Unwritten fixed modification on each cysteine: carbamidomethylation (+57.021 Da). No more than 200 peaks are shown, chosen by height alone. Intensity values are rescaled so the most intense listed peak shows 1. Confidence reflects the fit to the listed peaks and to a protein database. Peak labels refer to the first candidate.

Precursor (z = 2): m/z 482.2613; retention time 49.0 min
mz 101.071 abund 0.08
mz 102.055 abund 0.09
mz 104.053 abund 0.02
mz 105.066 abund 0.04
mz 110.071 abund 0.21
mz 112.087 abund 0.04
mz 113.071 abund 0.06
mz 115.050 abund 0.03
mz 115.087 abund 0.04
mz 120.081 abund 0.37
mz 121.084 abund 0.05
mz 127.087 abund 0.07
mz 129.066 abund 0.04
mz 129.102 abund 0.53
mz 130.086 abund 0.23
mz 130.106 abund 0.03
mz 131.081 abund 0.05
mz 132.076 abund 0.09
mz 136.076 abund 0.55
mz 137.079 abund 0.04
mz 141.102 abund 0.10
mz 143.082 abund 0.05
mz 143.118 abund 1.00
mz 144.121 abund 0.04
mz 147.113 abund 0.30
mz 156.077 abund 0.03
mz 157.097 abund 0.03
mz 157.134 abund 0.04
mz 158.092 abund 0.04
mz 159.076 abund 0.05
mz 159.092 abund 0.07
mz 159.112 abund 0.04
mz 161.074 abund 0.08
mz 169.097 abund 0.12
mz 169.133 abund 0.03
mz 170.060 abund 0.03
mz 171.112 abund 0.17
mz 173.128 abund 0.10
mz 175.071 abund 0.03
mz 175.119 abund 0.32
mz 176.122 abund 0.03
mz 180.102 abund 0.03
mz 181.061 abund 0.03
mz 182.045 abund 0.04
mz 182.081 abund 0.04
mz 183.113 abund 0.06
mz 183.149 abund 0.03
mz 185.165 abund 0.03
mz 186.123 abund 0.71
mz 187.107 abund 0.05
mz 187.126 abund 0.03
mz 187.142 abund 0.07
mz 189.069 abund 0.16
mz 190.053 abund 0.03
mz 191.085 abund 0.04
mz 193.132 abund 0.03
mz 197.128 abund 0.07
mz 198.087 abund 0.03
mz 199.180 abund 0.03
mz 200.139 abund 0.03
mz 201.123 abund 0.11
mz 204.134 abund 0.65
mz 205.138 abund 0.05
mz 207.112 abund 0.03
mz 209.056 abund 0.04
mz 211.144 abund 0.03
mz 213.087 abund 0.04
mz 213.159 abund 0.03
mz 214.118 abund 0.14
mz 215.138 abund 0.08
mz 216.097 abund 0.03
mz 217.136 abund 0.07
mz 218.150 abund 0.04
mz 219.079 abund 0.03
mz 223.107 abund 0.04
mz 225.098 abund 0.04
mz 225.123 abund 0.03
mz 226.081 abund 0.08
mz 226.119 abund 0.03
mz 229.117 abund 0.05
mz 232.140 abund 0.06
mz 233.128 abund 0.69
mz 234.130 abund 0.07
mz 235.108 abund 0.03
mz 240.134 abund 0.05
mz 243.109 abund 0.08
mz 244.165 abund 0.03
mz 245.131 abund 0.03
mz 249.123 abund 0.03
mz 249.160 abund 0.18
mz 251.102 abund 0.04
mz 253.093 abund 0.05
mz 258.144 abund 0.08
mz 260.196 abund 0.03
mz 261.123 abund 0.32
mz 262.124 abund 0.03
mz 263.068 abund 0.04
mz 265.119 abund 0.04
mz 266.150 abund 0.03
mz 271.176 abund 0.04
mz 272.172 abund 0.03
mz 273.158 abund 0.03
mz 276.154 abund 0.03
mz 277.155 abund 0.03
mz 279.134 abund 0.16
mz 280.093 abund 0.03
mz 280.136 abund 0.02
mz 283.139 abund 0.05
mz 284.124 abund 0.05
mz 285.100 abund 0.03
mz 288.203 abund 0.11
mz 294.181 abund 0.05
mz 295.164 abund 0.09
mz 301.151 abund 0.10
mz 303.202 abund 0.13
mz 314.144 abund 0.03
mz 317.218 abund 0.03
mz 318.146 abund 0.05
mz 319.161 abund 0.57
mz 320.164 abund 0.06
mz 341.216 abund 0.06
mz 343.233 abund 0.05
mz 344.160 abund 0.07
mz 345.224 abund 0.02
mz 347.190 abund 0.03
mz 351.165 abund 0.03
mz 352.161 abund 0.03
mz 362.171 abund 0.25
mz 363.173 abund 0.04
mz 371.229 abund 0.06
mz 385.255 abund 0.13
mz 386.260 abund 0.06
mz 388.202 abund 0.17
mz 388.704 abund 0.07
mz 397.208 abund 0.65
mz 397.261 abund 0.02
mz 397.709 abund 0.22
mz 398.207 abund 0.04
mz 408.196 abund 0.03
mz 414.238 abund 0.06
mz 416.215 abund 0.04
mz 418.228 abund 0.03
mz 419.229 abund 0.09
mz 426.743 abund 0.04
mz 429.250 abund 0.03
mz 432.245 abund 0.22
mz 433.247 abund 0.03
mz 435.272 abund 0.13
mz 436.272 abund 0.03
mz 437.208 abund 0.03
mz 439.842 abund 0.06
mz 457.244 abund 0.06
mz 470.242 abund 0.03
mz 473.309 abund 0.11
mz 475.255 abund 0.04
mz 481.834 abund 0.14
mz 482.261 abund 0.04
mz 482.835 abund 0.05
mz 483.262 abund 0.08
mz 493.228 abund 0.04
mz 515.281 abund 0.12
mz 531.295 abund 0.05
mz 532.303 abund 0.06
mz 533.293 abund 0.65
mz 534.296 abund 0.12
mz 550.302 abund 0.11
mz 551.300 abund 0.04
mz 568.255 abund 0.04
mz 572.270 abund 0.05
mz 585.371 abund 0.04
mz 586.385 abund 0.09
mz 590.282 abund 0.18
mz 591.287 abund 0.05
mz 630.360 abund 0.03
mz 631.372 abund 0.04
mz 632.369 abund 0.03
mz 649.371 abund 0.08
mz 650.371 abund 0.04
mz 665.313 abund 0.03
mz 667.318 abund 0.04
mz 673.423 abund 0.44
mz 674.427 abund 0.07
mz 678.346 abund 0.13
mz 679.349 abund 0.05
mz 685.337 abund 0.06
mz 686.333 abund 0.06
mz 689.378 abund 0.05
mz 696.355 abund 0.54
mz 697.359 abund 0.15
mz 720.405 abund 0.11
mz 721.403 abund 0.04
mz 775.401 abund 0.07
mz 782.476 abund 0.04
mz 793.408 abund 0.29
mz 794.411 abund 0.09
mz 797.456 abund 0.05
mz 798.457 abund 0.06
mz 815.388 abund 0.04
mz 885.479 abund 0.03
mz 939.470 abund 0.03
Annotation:
129.102: y1-H2O
130.086: y1-NH3
130.106: y1-H2O isotope
136.076: imm(Y)
137.079: imm(Y) isotope
143.118: a2
144.121: a2 isotope
147.113: y1
171.112: b2
183.149: int IP-CO
186.123: y2-H2O
187.107: y2-NH3
187.126: y2-H2O isotope
187.142: int TL-CO
197.128: int TL-H2O
201.123: int LN(deam)-CO
204.134: y2
205.138: y2 isotope
211.144: int IP
215.138: int TL
229.117: int LN(deam)
233.128: int PY-CO
234.130: int PY-CO isotope
258.144: y5-H2O²⁺
261.123: int PY
262.124: int PY isotope
265.119: int YT
301.151: y3-H2O
319.161: y3
320.164: y3 isotope
344.160: int PYT-H2O
362.171: int PYT
363.173: int PYT isotope
388.202: y7-H2O²⁺
388.704: y7-H2O²⁺ isotope
397.208: y7²⁺
397.709: y7²⁺ isotope
398.207: y7²⁺ 2nd isotope
432.245: y4
433.247: y4 isotope
475.255: int IPYT
482.261: parent²⁺
493.228: int YTLN(deam)
515.281: y5-H2O
533.293: y5
534.296: y5 isotope
590.282: int PYTLN(deam)
591.287: int PYTLN(deam) isotope
678.346: y6-H2O
679.349: y6-H2O isotope
696.355: y6
697.359: y6 isotope
775.401: y7-H2O
793.408: y7
794.411: y7 isotope
Interpretation: GIPYTLN(deam)GK - 0.99
PTMs: deamidation on N7
Precursor error: +0.8 ppm
Cleavages seen: 7 of 8
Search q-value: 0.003
Neutral mass: 962.508 Da

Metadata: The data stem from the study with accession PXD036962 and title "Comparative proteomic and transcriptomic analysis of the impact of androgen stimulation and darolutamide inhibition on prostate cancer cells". In terms of species, the sample is from Homo sapiens. Sample details: strain: VCaP; material: prostate cancer cell line. Proteolytic enzyme: trypsin. The instrument was Q Exactive Plus, and the fragmentation method was HCD.